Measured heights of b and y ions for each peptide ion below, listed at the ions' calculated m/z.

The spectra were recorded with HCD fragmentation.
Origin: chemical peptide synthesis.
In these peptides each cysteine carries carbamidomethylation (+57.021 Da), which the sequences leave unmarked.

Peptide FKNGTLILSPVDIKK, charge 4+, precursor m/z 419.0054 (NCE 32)
147.113 220 y1
194.650 83 y3^2
274.645 21 b5^2
275.208 238 y2
276.171 82 b2
301.697 15 y5^2
331.187 12 b6^2
350.224 999 y6^2
387.729 15 b7^2
388.292 229 y3
390.214 27 b3
393.740 319 y7^2
447.235 17 b4
450.282 59 y8^2
503.319 407 y4
548.283 119 b5
602.387 270 y5
643.361 137 b12^2
661.367 279 b6
699.440 718 y6
774.451 84 b7
786.472 438 y7
887.535 16 b8
899.556 112 y8

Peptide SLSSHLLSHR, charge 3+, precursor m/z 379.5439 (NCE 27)
175.119 148 y1
201.123 113 b2
256.651 5 y4^2
288.155 6 b3
312.178 32 y2
313.193 8 y5^2
381.722 433 y6^2
399.210 219 y3
425.238 140 y7^2
468.754 999 y8^2
512.294 406 y4
525.296 112 y9^2
625.378 338 y5
762.437 40 y6
849.469 7 y7
936.501 3 y8

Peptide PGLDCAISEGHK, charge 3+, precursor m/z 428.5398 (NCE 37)
147.113 300 y1
155.081 284 b2
268.166 302 b3
284.172 243 y2
341.193 498 y3
383.193 861 b4
470.236 136 y4
543.223 428 b5
557.268 999 y5
614.260 219 b6
670.352 225 y6
741.389 49 y7

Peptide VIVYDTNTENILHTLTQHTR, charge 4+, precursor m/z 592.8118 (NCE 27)
175.119 109 y1
213.160 999 b2
312.228 145 b3
497.265 147 y8^2
541.284 107 y4
667.370 247 y11^2
686.340 322 y17^3
719.363 350 y18^3
731.892 264 y12^2
755.416 133 y6
782.416 490 y13^2
839.437 318 y14^2
889.961 183 y15^2
947.474 766 y16^2
1029.006 274 y17^2

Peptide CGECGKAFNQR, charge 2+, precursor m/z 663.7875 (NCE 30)
175.119 298 y1
218.059 250 b2
347.102 609 b3
417.220 230 y3
490.740 635 y8^2
555.261 285 y9^2
564.289 284 y4
583.772 210 y10^2
635.326 999 y5
820.442 963 y7
980.473 768 y8

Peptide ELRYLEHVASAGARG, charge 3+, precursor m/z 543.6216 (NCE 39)
243.134 18 b2
303.178 22 y3
360.199 65 y4
399.235 70 b3
413.220 46 y9^2
431.236 107 y5
471.246 328 b7^2
518.268 379 y6
520.780 23 b8^2
562.298 68 b4
589.305 999 y7
675.382 171 b5
688.374 303 y8
777.413 66 b14^2
804.425 855 b6
825.433 31 y9
941.484 142 b7

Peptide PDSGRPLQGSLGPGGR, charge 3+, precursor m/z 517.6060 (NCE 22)
193.611 61 y4^2
213.087 367 b2
222.122 35 y5^2
278.664 51 y6^2
300.119 30 b3
350.690 19 y8^2
362.193 44 b7^2
386.215 238 y4
426.222 303 b8^2
443.236 458 y5
454.733 93 b9^2
498.249 314 b10^2
519.788 51 y11^2
554.791 249 b11^2
556.320 132 y6
583.302 209 b12^2
597.839 41 y12^2
626.349 115 y13^2
643.352 44 y7
669.865 999 y14^2
700.374 158 y8
727.379 693 y15^2
851.437 33 b8
995.490 25 b10

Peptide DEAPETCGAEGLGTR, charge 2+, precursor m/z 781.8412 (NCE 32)
175.119 108 y1
245.077 740 b2
316.114 101 b3
333.188 162 y3
446.272 46 y4
460.716 28 y9^2
503.294 279 y5
624.288 999 y12^2
632.336 179 y6
659.806 155 y13^2
703.373 101 y7
760.395 518 y8
920.425 485 y9
1021.473 802 y10
1150.516 297 y11
1247.568 863 y12
1318.606 69 y13